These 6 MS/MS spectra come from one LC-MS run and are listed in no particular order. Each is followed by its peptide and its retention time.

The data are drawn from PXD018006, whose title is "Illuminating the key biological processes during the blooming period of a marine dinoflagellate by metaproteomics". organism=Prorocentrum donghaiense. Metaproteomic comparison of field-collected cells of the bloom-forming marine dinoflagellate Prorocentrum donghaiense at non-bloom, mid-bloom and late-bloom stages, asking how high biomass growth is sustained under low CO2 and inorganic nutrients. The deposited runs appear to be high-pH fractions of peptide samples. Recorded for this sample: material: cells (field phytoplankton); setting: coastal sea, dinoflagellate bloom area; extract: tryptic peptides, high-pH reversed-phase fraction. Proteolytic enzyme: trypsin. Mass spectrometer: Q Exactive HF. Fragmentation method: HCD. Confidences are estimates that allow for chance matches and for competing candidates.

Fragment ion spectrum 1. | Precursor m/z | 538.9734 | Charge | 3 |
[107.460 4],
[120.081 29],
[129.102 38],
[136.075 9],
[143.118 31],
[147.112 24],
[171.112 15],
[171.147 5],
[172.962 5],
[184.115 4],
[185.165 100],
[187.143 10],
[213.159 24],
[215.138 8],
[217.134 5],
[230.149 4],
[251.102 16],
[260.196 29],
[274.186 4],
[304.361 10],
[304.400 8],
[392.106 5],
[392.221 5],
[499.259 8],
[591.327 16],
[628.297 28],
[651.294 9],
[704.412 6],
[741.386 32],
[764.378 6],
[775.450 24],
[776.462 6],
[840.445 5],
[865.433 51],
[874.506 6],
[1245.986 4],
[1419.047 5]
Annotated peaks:
- 147.11: y1 +K
- 260.20: y2 +I
- 591.33: y5 +TET
- 704.41: y6 +I
- 775.45: y7 +A
- 874.51: y8 +V
- 499.26: b4
- 628.30: b5 +E
- 741.39: b6 +L
- 840.45: b7 +V
- 129.10: y1-H2O
- 120.08: b2-NH3^2
Sequence: VRQDELVAITETIK (0.99)
Elution time: 36.3 minutes

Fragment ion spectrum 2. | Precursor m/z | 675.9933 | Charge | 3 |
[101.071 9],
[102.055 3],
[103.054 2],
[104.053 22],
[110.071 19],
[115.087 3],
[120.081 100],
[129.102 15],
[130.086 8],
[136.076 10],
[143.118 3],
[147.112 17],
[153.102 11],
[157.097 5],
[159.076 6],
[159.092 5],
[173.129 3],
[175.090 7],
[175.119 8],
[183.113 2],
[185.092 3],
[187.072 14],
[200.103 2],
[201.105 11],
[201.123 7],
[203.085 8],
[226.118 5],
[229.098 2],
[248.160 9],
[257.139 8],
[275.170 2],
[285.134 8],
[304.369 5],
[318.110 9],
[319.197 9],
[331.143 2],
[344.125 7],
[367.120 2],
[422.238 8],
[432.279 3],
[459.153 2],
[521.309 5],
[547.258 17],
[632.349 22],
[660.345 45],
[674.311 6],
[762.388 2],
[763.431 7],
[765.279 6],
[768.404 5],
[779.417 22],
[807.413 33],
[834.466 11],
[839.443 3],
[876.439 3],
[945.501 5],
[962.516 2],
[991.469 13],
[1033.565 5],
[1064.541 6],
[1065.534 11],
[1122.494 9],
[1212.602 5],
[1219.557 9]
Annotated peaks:
- 147.11: y1 +K
- 248.16: y2 +T
- 319.20: y3 +A
- 432.28: y4 +L
- 876.44: y8
- 991.47: y9 +D
- 1219.56: y11 +PM
- 547.26: b5
- 660.35: b6 +I
- 807.41: b7 +F
- 129.10: y1-H2O
- 130.09: y1-NH3
- 632.35: a6
- 779.42: a7
- 159.08: internal-GE-CO
- 187.07: internal-GE
- 201.11: internal-PM-CO
- 229.10: internal-PM
- 344.13: internal-PMD
- 459.15: internal-PMDD
- 102.06: immonium E
- 104.05: immonium M
- 120.08: immonium F
Sequence: RGEFGIFPMDDNNTLATK (0.99)
Elution time: 39.5 minutes

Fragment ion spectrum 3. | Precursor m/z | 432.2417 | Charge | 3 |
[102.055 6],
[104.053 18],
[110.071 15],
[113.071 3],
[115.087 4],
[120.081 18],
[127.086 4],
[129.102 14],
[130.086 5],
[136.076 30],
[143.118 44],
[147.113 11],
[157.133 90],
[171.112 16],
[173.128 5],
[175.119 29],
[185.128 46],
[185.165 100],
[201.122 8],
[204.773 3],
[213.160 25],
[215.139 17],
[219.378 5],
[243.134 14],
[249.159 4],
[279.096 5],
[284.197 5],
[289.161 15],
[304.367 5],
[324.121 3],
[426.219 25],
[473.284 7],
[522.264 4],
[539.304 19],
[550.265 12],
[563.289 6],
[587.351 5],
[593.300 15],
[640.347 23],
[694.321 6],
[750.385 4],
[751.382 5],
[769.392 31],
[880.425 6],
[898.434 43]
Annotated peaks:
- 175.12: y1 +R
- 289.16: y2 +N
- 426.22: y3 +H
- 539.30: y4 +L
- 640.35: y5 +T
- 769.39: y6 +E
- 898.43: y7 +E
- 213.16: b2 +LV
- 284.20: b3 +A
- 751.38: y6-H2O
- 880.43: y7-H2O
- 185.17: a2
- 143.12: internal-VA-CO
- 157.13: internal-AL-CO
- 171.11: internal-VA
- 185.13: internal-AL
- 215.14: internal-TL
- 243.13: internal-LE
- 102.06: immonium E
- 110.07: immonium H
Sequence: LVALEETLHNR (0.99)
Elution time: 25.6 minutes

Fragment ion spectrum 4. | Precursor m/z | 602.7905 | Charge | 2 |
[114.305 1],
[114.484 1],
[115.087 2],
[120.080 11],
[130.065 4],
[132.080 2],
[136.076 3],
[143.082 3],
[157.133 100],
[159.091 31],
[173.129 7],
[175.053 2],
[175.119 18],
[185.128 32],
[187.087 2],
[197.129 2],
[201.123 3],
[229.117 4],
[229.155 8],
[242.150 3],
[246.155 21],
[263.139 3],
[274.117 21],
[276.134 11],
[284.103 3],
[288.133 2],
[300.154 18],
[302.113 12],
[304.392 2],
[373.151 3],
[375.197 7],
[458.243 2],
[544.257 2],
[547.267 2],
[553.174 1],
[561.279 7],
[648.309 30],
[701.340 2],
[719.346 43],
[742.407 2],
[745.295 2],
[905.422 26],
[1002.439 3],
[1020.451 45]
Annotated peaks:
- 175.12: y1 +R
- 246.16: y2 +A
- 375.20: y3 +E
- 561.28: y4 +W
- 648.31: y5 +S
- 719.35: y6 +A
- 905.42: y7 +W
- 1020.45: y8 +D
- 185.13: b2 +AI
- 300.15: b3 +D
- 701.34: y6-H2O
- 1002.44: y8-H2O
- 157.13: a2
- 201.12: internal-ID-CO
- 229.12: internal-ID
- 274.12: internal-SW
- 302.11: internal-DW
- 373.15: internal-DWA
- 159.09: immonium W
Sequence: AIDWASWEAR (0.99)
Elution time: 39.5 minutes

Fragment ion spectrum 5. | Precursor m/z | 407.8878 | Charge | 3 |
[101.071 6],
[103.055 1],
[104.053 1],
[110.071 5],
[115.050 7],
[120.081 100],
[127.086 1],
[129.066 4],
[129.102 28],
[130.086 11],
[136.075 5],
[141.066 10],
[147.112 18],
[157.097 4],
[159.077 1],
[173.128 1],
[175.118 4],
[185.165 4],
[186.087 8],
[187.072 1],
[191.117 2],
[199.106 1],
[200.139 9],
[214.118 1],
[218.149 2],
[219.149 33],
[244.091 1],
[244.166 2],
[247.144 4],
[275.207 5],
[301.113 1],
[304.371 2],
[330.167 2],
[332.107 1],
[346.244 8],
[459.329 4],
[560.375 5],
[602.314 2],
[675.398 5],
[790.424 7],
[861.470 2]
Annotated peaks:
- 147.11: y1 +K
- 275.21: y2 +K
- 346.24: y3 +A
- 459.33: y4 +I
- 560.38: y5 +T
- 675.40: y6 +D
- 790.42: y7 +D
- 861.47: y8 +A
- 247.14: b2 +FV
- 129.10: y1-H2O
- 130.09: y1-NH3
- 219.15: a2
- 101.07: internal-GA-CO
- 115.05: internal-GG
- 129.07: internal-GA
- 157.10: internal-VG
- 159.08: internal-AD-CO
- 186.09: internal-GGA
- 187.07: internal-AD
- 200.14: internal-AK
- 214.12: internal-VGG
- 244.09: internal-GAD
- 301.11: internal-GGAD
- 330.17: internal-DTI
- 332.11: internal-DDT
- 120.08: immonium F
Sequence: FVGGADDTIAKK (0.99)
Elution time: 17.7 minutes

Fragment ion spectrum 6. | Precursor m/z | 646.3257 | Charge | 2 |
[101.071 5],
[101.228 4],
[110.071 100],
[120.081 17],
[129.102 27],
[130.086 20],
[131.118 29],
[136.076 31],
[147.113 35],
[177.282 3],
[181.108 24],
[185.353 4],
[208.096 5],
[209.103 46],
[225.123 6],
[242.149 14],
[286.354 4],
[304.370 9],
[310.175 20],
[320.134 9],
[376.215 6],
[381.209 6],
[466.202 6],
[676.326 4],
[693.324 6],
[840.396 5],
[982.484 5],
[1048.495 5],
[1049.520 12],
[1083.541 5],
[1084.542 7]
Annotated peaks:
- 147.11: y1 +K
- 310.18: y2 +Y
- 381.21: y3 +A
- 1083.54: y9
- 209.10: b2 +HA
- 466.20: b4 +EQ
- 693.32: b6 +VQ
- 840.40: b7 +F
- 982.48: b9 +AA
- 129.10: y1-H2O
- 130.09: y1-NH3
- 320.13: b3-H2O
- 181.11: a2
- 101.07: immonium Q
- 110.07: immonium H
- 120.08: immonium F
- 136.08: immonium Y
Sequence: HAEQVQFAAYK (0.99)
Elution time: 21.2 minutes